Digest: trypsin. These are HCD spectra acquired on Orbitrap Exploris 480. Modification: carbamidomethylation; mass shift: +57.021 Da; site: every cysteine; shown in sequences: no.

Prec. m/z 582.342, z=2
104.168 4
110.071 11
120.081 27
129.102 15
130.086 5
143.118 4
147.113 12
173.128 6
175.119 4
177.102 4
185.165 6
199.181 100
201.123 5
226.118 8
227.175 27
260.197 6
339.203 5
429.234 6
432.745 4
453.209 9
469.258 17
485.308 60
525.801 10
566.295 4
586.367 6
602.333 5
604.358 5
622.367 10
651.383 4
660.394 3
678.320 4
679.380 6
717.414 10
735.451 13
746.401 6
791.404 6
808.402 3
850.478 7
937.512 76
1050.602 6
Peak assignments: {"y1": 147.113, "y2": 260.197, "y4": 485.308, "y5": 622.367, "y6": 735.451, "y7": 850.478, "y8": 937.512, "y8(2+)": 469.258, "y9": 1050.602, "y9(2+)": 525.801, "b2": 227.175, "b4": 429.234, "b6": 679.380, "y1-H2O": 129.102, "y1-NH3": 130.086, "a2": 199.181, "a6": 651.383, "IS-CO internal": 173.128, "IS internal": 201.123, "PQ internal": 226.118, "PQL internal": 339.203, "SDLH internal": 453.209, "immonium H": 110.071}
Sequences that fit: {"LISDLHPQLK": "near certain, 99%"}
Modifications: none
Chemical formula: C53H90N14O15
Theoretical neutral mass: 1162.6710 Da
Matched intensity: 80%
Precursor neutral mass: 1162.669 Da
Stretches of unproven order: P7-Q8